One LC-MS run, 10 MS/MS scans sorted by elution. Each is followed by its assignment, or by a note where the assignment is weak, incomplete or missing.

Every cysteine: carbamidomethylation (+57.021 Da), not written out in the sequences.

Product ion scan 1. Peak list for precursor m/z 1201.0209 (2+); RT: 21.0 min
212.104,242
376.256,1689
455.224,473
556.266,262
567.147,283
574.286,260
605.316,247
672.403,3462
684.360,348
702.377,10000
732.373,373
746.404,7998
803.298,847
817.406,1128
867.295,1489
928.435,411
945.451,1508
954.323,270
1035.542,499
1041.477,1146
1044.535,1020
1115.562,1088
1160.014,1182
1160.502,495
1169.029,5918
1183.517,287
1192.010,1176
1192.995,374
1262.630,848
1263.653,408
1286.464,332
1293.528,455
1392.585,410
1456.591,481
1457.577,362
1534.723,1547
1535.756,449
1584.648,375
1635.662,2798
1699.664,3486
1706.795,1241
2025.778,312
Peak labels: 376.256: y3; 605.316: y5; 702.377: y6; 817.406: y7; 945.451: y8; 1044.535: y9; 1115.562: y10; 1262.630: y11; 1534.723: y15; 1706.795: y17; 1041.477: y20^2; 567.147: b5; 867.295: b8; 954.323: b9; 1286.464: b13; 1456.591: b15; 1584.648: b16; 1699.664: b17; 2025.778: b20; 684.360: y6-H2O; 928.435: y8-NH3; 803.298: b8-CH4SO; 1392.585: b15-CH4SO; 1635.662: b17-CH4SO; 1192.010: precursor-H2O^2; 455.224: internal PNDK; 556.266: internal PNDKT
Match: GM(+15.99)DSCKGDSGGAFAVQDPNDKTK (confidence 0.99)
Chemical formula: C96H153N29O39S2
Calculated monoisotopic mass: 2400.0322 Da
Bond coverage: 13 of 22

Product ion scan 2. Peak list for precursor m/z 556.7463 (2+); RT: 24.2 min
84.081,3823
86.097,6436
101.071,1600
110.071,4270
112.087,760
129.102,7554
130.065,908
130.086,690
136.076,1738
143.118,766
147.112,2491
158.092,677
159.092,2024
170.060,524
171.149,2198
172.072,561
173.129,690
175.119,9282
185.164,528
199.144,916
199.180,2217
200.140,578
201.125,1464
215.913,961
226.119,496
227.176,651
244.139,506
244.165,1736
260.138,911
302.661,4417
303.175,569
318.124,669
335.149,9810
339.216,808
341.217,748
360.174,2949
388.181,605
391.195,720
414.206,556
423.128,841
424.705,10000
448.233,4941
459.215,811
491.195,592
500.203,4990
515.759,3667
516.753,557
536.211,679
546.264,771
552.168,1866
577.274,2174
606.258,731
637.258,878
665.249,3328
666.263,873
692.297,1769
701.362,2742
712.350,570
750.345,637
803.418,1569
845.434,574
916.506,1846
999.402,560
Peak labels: 175.119: y1; 335.149: y2; 448.233: y3; 577.274: y4; 536.211: b5; 158.092: y1-NH3; 318.124: y2-NH3; 86.097: immonium L/I; 112.087: immonium R-NH3
Match: FM(+15.99)PSGELCR (confidence 0.95)
Chemical formula: C46H73N13O15S2
Calculated monoisotopic mass: 1111.4791 Da
Bond coverage: 4 of 8

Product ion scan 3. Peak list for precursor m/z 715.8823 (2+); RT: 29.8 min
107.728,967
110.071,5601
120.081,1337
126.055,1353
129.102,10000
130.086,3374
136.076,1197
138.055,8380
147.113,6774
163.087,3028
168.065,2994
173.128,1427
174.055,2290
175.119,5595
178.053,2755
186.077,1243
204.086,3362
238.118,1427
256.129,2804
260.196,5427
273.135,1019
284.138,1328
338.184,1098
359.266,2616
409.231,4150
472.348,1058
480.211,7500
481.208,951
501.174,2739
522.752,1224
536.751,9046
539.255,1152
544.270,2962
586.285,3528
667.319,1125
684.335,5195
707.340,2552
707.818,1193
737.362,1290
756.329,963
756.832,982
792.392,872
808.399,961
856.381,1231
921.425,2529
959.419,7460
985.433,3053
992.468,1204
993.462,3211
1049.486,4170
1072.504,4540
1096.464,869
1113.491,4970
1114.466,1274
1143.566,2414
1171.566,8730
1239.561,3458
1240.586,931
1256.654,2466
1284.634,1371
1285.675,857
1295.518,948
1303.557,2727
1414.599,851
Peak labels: 147.113: y1; 260.196: y2; 359.266: y3; 472.348: y4; 539.255: b4; 667.319: b5; 959.419: b7; 480.211: b7^2; 1072.504: b8; 536.751: b8^2; 1171.566: b9; 586.285: b9^2; 1284.634: b10; 129.102: y1-H2O; 130.086: y1-NH3; 1143.566: y9-NH3; 1256.654: y10-H2O; 110.071: immonium H; 136.076: immonium Y
Match: RNHMQYEIVIK (confidence 0.99)
Chemical formula: C63H103N19O17S
Calculated monoisotopic mass: 1429.7500 Da
Bond coverage: 6 of 10

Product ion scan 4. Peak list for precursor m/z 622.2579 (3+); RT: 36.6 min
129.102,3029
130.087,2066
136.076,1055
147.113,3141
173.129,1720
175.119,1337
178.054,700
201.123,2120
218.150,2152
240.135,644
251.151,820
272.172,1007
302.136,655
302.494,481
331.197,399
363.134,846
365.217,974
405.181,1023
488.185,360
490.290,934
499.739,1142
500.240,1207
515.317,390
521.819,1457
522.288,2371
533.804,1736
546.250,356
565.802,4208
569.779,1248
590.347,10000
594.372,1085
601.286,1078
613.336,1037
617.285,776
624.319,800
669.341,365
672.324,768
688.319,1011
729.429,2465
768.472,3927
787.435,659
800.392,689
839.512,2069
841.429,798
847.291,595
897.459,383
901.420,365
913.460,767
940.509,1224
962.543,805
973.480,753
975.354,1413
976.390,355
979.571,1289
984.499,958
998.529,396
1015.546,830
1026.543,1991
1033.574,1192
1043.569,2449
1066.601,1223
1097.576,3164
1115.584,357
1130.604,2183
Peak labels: 175.119: y1; 546.250: y4; 617.285: y5; 688.319: y6; 847.291: b7; 975.354: b8; 488.185: b8^2; 624.319: y6-CH4SO
Match: DCASHFEQMAAASM(+15.99)HR (confidence 0.65) / DCASHFEQM(+15.99)AAASMHR (confidence 0.20)
The fragments leave the site open.

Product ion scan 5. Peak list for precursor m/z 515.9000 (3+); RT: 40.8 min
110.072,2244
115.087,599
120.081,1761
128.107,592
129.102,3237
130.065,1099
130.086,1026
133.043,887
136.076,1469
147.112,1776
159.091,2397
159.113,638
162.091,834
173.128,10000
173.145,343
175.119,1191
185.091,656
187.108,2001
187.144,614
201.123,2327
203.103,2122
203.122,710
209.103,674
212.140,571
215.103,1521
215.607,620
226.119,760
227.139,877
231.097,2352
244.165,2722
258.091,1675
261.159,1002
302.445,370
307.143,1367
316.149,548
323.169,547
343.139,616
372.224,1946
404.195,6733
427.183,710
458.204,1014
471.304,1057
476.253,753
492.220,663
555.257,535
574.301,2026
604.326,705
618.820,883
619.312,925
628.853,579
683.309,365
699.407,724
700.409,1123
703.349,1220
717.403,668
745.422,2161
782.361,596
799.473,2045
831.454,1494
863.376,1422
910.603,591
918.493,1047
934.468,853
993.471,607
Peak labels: 147.112: y1; 307.143: y2; 404.195: y3; 574.301: y5; 703.349: y6; 863.376: y7; 458.204: b4; 555.257: b5; 683.309: b6; 129.102: y1-H2O; 130.086: y1-NH3; 343.139: b3-H2O; 323.169: internal PPQ; 133.043: immonium C(cam); 159.091: immonium W
Match: WSSPPQCEGLPCK (confidence 0.99)
Chemical formula: C66H100N18O21S2
Calculated monoisotopic mass: 1544.6752 Da
Bond coverage: 8 of 12

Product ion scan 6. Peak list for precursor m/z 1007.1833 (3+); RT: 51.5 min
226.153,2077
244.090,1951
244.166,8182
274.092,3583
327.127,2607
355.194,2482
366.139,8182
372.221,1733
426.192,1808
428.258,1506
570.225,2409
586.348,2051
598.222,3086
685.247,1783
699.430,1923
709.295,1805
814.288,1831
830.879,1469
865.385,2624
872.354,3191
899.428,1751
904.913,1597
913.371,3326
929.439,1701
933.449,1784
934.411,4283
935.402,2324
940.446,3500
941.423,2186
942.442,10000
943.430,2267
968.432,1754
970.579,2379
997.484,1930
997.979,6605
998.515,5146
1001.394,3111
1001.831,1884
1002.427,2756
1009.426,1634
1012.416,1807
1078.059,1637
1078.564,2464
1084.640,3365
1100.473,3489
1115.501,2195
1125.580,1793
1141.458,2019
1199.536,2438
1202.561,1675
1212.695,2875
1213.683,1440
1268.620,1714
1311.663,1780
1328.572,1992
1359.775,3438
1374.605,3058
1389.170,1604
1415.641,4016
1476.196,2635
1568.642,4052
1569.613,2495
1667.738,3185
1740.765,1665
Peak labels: 244.166: y2; 372.221: y3; 586.348: y5; 699.430: y6; 970.579: y9; 1084.640: y10; 1212.695: y11; 1359.775: y12; 1078.059: y19^2; 1311.663: y24^2; 865.385: b8; 1002.427: b9; 1115.501: b10; 1202.561: b11; 830.879: b15^2; 968.432: b17^2; 226.153: y2-H2O; 355.194: y3-NH3; 1078.564: y19^2 13C
Match: FSYSSGHVHLSSENKFQNSAILTIQPK (confidence 0.90)
Chemical formula: C135H207N37O42
Calculated monoisotopic mass: 3018.5199 Da
Bond coverage: 13 of 26

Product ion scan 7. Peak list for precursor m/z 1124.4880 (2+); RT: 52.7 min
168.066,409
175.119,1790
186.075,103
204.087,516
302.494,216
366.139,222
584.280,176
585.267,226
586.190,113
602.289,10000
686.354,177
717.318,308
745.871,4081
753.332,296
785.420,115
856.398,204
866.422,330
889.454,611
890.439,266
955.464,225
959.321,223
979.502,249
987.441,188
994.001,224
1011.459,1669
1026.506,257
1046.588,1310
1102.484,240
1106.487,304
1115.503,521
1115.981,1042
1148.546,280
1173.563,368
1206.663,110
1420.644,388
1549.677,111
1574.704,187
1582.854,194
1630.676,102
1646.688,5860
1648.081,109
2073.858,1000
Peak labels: 175.119: y1; 602.289: y5; 717.318: y6; 745.871: y14^2; 1011.459: y19^2; 586.190: b5; 959.321: b10; 1646.688: b16; 2073.858: b20; 584.280: y5-H2O; 585.267: y5-NH3; 856.398: y7-NH3; 955.464: y8-NH3; 1026.506: y9-NH3; 1173.563: y10-NH3; 1115.981: precursor-NH3^2
Match: (-17.03)-QDACQGDSGGVFAVRDPNTDR (confidence 0.90)
Chemical formula: C90H138N30O36S
Calculated monoisotopic mass: 2246.9611 Da
Bond coverage: 7 of 20

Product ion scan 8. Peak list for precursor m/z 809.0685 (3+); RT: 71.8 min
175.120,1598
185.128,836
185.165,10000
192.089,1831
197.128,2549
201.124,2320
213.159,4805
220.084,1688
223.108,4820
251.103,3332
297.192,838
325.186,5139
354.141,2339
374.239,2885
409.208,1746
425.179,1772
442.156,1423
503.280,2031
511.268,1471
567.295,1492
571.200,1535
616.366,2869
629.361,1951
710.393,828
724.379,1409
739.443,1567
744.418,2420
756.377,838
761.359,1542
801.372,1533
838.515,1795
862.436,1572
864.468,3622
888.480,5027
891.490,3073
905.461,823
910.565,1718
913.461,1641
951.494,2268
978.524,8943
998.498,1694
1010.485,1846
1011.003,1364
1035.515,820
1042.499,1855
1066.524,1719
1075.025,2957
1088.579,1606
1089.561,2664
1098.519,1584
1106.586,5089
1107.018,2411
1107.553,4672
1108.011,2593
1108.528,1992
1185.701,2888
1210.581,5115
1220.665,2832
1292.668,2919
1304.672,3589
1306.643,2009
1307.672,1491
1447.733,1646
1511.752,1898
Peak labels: 710.393: y5; 1220.665: y9; 1307.672: y10; 1511.752: y12; 756.377: y12^2; 1042.499: y18^2; 1107.018: y19^2; 213.159: b2; 801.372: b8; 1106.586: y8-NH3; 724.379: y12-CH4SO^2; 1075.025: y19-CH4SO^2; 1098.519: y19-NH3^2; 185.165: a2; 511.268: internal PWQV
Match: IVEGSDAEIGM(+15.99)SPWQVM(+15.99)LFRK (confidence 0.90)
Chemical formula: C107H169N27O33S2
Calculated monoisotopic mass: 2424.1818 Da
Bond coverage: 7 of 20

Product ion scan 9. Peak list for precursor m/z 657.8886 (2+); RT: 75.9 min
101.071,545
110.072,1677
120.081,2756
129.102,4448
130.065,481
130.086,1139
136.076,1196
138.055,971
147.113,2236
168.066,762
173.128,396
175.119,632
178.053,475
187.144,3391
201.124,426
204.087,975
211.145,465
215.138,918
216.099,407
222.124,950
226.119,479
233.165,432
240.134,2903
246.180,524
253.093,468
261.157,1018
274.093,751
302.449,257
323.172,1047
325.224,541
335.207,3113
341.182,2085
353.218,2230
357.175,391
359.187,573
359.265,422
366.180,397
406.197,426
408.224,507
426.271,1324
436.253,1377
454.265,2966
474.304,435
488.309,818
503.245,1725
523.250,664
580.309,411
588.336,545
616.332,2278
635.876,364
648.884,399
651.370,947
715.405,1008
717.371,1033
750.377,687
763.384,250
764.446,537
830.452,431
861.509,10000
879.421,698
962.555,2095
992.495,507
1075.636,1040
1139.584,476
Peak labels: 147.113: y1; 246.180: y2; 359.265: y3; 488.309: y4; 651.370: y5; 861.509: y7; 962.555: y8; 1075.636: y9; 240.134: b2; 353.218: b3; 454.265: b4; 129.102: y1-H2O; 130.086: y1-NH3; 222.124: b2-H2O; 335.207: b3-H2O; 436.253: b4-H2O; 325.224: a3; 426.271: a4; 648.884: precursor-H2O^2; 211.145: internal PL; 406.197: internal LYE; 616.332: internal PLYEL; 715.405: internal PLYELV; 101.071: immonium Q; 136.076: immonium Y
Match: (-17.03)-QKLTPLYELVK (confidence 0.99)
Chemical formula: C63H103N13O17
Calculated monoisotopic mass: 1313.7595 Da
Bond coverage: 8 of 10
Apparently also in the isolation window: TIHDLHLFIENIDFNK/3 at m/z 657.01, with 215.138: b2; 261.157: y2; 408.224: y3; 523.250: y4; 580.309: b5; 717.371: b6; 750.377: y6; 830.452: b7; 879.421: y7

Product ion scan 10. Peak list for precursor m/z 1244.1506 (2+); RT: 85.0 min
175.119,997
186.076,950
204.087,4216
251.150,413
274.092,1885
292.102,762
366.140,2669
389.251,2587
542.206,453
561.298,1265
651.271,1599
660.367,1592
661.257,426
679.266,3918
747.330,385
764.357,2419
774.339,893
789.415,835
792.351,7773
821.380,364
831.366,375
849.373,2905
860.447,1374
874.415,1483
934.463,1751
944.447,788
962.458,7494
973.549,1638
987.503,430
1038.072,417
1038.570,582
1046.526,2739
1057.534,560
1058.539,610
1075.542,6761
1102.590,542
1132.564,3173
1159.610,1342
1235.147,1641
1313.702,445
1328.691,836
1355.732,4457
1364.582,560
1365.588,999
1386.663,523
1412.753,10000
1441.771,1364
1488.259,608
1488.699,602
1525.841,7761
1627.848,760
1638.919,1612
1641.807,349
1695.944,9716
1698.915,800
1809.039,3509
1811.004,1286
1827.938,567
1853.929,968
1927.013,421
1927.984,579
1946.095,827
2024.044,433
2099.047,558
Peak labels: 175.119: y1; 389.251: y3; 561.298: y5; 660.367: y6; 789.415: y7; 860.447: y8; 1046.526: y9; 1159.610: y10; 1355.732: y12; 1412.753: y13; 1525.841: y14; 1638.919: y15; 1695.944: y16; 1809.039: y17; 1946.095: y18; 973.549: y18^2; 1038.072: y19^2; 1102.590: y20^2; 542.206: b5; 679.266: b6; 792.351: b7; 849.373: b8; 962.458: b9; 1075.542: b10; 1132.564: b11; 1328.691: b13; 1441.771: b14; 1627.848: b15; 1827.938: b17; 1927.013: b18; 2099.047: b20; 661.257: b6-H2O; 774.339: b7-H2O; 831.366: b8-H2O; 944.447: b9-H2O; 1057.534: b10-H2O; 651.271: a6; 764.357: a7; 821.380: a8; 934.463: a9; 1235.147: precursor-H2O^2; 251.150: internal HL; 1038.570: y19^2 13C; 1058.539: b10-H2O 13C
Match: GPEEEHLGILGPVIWAEVGDTIR (confidence 0.99)
Chemical formula: C112H175N29O35
Calculated monoisotopic mass: 2486.2805 Da
Bond coverage: 17 of 22

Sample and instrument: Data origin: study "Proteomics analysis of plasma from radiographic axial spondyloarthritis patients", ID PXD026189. Taxonomy: Homo sapiens. Sample details: material: depleted plasma; treatment: adalimumab; clinical group: axial spondyloarthritis, non-responder. Protease for the digest: trypsin. Which instrument? Q Exactive HF.